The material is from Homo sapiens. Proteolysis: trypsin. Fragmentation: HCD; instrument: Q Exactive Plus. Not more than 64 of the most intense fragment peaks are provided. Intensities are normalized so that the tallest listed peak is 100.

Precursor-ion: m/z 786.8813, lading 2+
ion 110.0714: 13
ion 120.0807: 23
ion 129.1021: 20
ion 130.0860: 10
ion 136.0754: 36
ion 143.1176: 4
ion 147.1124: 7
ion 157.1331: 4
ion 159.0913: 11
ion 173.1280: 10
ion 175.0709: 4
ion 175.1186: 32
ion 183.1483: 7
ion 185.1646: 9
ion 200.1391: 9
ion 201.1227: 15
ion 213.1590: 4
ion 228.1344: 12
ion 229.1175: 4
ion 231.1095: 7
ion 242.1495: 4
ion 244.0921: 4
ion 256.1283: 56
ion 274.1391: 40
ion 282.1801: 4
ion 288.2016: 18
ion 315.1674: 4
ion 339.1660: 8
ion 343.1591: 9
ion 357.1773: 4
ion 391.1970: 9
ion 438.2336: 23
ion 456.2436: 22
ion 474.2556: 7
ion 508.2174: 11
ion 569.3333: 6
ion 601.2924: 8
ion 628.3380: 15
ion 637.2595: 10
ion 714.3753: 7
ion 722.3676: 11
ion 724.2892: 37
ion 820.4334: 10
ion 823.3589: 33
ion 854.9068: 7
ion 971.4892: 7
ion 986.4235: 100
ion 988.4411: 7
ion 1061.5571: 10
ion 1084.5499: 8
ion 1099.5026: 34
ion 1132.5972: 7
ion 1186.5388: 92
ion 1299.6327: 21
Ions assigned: y1 = 175.1186; y4 = 508.2174; y5 = 637.2595; y6 = 724.2892; y7 = 823.3589; y8 = 986.4235; y9 = 1099.5026; y10 = 1186.5388; y11 = 1299.6327; b2 = 175.0709; b3 = 274.1391; b5 = 474.2556; b3-18 = 256.1283; b5-18 = 456.2436; b6-18 = 569.3333; internal-IS-28 = 173.1280; internal-VI-28 = 185.1646; internal-IS = 201.1227; internal-VI = 213.1590; Y immonium = 136.0754
Proposed peptides:
1. SSVISIYVSESMDR | secure
Calculated mass: 1571.7501 Da; Explained intensity: 65%; Bond coverage: 10 of 13; From protein: Desmoglein-2 (DSG2, Q14126); Protein positions: 390-403; Measured neutral mass: 1571.748 Da; Order not shown by the fragments: S11-D13